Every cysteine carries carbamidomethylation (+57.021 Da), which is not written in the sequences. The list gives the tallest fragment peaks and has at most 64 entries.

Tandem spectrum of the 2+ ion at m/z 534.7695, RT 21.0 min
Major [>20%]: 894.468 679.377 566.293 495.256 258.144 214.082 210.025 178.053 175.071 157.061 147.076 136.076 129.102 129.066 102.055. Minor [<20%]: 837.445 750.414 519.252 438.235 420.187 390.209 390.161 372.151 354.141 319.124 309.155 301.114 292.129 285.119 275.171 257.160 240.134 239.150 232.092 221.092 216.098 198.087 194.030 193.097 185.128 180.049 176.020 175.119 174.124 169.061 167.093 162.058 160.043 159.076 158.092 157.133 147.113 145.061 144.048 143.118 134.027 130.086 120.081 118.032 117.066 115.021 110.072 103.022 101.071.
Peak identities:
ion	m/z
y1+ +K	147.113
y2+ +Q	275.171
y3+ +Y	438.235
y4+ +G	495.256
y5+ +A	566.293
y6+ +I	679.377
y7+ +A	750.414
y8+ +S	837.445
y9+ +G	894.468
b2+ +SS	175.071
b3+ +G	232.092
b4+ +S	319.124
b5+ +A	390.161
y1-H2O+	129.102
y1-NH3+	130.086
y2-H2O+	257.160
y2-NH3+	258.144
b2-H2O+	157.061
b3-H2O+	214.082
b4-H2O+	301.114
b5-H2O+	372.151
a2+	147.076
int. SG-CO	117.066
int. AG	129.066
int. SG	145.061
int. AI-CO	157.133
int. SA	159.076
int. AI	185.128
int. GY-CO	193.097
int. GSA-H2O	198.087
int. GSA	216.098
int. GY	221.092
int. YQ	292.129
int. AGYQ	420.187
Imm-Q	101.071
Imm-Y	136.076
First choice: SSGSAIAGYQK
Conf.: 0.99
PTMs: none
Formula: C45H73N13O17
Matched intensity: 63%
Organism: Macrostomum lignano
Neutral mass: 1067.524 Da
Order not fixed by the main ion series: none

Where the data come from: Species sampled: Macrostomum lignano. Sample details: strain: DV1; material: adhesive footprints. Proteins were subjected to digestion with trypsin. Mass spectrometer Q Exactive, fragmentation HCD.